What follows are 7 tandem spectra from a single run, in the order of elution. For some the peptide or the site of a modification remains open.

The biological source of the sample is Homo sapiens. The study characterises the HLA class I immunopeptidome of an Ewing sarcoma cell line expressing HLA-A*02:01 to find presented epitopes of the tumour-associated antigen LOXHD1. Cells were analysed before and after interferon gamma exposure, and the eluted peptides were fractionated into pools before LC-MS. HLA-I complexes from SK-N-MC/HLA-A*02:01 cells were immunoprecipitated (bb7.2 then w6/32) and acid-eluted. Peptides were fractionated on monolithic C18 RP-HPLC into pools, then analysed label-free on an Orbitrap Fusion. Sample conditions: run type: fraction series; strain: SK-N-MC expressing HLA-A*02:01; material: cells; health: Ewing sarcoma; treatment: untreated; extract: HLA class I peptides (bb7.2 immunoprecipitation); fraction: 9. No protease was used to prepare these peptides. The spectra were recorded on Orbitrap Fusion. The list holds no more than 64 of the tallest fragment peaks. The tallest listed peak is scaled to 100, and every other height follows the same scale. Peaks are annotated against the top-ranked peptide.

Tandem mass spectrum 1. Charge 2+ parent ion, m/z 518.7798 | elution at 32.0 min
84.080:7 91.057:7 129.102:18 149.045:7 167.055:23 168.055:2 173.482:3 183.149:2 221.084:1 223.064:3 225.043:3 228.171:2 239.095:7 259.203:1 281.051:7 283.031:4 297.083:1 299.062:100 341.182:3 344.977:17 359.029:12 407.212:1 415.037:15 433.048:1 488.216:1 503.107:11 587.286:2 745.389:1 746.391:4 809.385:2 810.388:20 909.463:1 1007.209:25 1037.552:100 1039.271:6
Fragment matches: nothing assigned
Call: not identified
Observed mass: 1035.545 Da

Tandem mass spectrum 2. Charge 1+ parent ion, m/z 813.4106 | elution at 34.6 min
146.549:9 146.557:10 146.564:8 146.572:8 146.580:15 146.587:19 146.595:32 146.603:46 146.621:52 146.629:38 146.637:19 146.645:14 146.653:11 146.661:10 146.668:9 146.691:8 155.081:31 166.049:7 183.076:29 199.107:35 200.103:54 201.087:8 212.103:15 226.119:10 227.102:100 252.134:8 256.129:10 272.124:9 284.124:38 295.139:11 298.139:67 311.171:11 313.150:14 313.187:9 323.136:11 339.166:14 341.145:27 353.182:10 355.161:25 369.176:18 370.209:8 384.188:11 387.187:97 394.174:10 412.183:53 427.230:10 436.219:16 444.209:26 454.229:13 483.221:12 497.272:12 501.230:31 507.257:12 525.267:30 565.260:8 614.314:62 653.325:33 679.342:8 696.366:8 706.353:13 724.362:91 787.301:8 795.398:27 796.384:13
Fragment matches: [(387.187, "y4+"), (444.209, "y5+ +G"), (501.230, "y6+ +G"), (614.314, "y7+ +L"), (200.103, "b2+ +AQ"), (313.187, "b3+ +L"), (370.209, "b4+ +G"), (427.230, "b5+ +G"), (653.325, "b7+ +PE"), (724.362, "b8+ +A"), (272.124, "y3-H2O+"), (369.176, "y4-H2O+"), (483.221, "y6-H2O+"), (353.182, "b4-NH3+"), (507.257, "b6-NH3+"), (706.353, "b8-H2O+"), (696.366, "a8+"), (795.398, "p-H2O+"), (796.384, "p-NH3+"), (212.103, "int(GGP)"), (284.124, "int(GPE)"), (298.139, "int(PEA)"), (341.145, "int(GGPE)"), (355.161, "int(GPEA)")]
Call: AQLGGPEAA [0.95]
Precursor error: +0.6 ppm
Matched intensity: 48%
Backbone bonds with an ion: 6 of 8
Organism: Homo sapiens
Observed mass: 812.403 Da
Residues the ladder does not order: A1-Q2, P6-E7

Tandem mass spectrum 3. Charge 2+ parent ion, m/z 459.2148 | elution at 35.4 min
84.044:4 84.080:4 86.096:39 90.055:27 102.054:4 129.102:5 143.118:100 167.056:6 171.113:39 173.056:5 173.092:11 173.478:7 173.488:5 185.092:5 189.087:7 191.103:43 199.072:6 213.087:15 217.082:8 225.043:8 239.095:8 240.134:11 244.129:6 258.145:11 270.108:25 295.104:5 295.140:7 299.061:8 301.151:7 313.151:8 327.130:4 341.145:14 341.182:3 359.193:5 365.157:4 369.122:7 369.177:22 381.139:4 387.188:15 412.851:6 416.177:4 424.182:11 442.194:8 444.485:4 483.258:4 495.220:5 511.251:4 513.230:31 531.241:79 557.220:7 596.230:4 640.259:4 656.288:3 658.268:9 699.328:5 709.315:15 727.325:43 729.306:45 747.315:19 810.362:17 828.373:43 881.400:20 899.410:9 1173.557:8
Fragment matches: [(90.055, "y1+ +A"), (191.103, "y2+ +T"), (531.241, "y6+"), (747.315, "y8+ +SE"), (171.113, "b2+ +GI"), (258.145, "b3+ +S"), (387.188, "b4+ +E"), (656.288, "b7+ +PDG"), (727.325, "b8+ +A"), (828.373, "b9+ +T"), (173.092, "y2-H2O+"), (244.129, "y3-H2O+"), (301.151, "y4-H2O+"), (416.177, "y5-H2O+"), (513.230, "y6-H2O+"), (729.306, "y8-H2O+"), (240.134, "b3-H2O+"), (369.177, "b4-H2O+"), (709.315, "b8-H2O+"), (810.362, "b9-H2O+"), (143.118, "a2+"), (359.193, "a4+"), (699.328, "a8+"), (173.056, "int(DG)"), (185.092, "int(PD-CO)"), (189.087, "int(SE-CO)"), (199.072, "int(SE-H2O)"), (213.087, "int(PD)"), (217.082, "int(SE)"), (270.108, "int(PDG)"), (341.145, "int(PDGA)"), (442.194, "int(PDGAT)"), (84.044, "immonium E-H2O"), (86.096, "immonium L/I"), (102.054, "immonium E")]
Call: GISEPDGATA [0.95]
Precursor error: +1.4 ppm
Matched intensity: 80%
Backbone bonds with an ion: 6 of 9
Organism: Homo sapiens
Observed mass: 916.415 Da
Residues the ladder does not order: G1-I2, P5-G7

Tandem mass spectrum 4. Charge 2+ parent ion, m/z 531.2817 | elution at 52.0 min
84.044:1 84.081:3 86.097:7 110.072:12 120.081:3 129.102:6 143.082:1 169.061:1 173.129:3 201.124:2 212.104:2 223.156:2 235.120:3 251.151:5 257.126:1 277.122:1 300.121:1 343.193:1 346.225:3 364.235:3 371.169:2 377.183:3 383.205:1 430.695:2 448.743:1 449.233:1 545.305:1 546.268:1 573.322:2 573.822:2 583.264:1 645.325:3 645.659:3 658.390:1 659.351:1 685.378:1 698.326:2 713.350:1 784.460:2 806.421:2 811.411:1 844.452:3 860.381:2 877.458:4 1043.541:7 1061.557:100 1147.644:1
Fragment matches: nothing assigned
Call: none found
Observed mass: 1060.549 Da
Seems to contain ions of: GQAFLYHQV/2 at m/z 531.77, with b3+ 257.126, y3+ 383.205, y4+ 546.268, y5+ 659.351, y6+ 806.421, y7+ 877.458

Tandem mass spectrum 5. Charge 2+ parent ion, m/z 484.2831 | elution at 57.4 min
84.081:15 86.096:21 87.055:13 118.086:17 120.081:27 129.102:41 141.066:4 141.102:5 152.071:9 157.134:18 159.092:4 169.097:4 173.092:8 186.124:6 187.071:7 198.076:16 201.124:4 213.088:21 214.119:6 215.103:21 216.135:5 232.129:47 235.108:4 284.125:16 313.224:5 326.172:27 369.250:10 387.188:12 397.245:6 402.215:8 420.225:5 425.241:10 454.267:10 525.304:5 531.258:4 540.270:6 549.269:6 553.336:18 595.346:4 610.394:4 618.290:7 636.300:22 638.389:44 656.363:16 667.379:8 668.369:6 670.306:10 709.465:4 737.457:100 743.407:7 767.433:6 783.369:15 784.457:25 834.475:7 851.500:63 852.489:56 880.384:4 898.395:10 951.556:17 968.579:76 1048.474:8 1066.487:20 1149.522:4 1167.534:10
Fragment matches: nothing assigned
Call: unknown
Observed mass: 966.552 Da
Seems to contain ions of: ALKPDLVNV/2 at m/z 484.79, with y1+ 118.086, y2+ 232.129, b3+ 313.224, b5+ 525.304, b6+ 638.389, y6+ 656.363, b7+ 737.457, y7+ 784.457, b8+ 851.500

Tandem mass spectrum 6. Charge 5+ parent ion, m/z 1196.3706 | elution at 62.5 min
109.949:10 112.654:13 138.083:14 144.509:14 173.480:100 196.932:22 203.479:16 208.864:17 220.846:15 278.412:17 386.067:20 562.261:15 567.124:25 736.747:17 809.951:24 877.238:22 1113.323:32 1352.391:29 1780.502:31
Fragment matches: nothing assigned
Call: no confident match
Observed mass: 5976.817 Da

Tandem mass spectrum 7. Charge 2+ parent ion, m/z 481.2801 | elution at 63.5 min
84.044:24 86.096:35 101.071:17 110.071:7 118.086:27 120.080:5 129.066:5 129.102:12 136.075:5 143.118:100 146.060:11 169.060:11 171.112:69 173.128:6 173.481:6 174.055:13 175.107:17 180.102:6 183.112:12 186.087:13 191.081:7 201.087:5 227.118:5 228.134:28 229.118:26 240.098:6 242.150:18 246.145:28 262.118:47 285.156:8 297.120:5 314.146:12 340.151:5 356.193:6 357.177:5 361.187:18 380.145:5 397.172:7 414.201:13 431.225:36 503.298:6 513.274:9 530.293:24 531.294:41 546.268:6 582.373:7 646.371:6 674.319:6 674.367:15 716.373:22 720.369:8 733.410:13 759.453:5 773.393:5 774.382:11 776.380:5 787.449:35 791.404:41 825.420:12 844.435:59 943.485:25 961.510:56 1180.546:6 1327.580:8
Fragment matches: nothing assigned
Call: not identified
Observed mass: 960.546 Da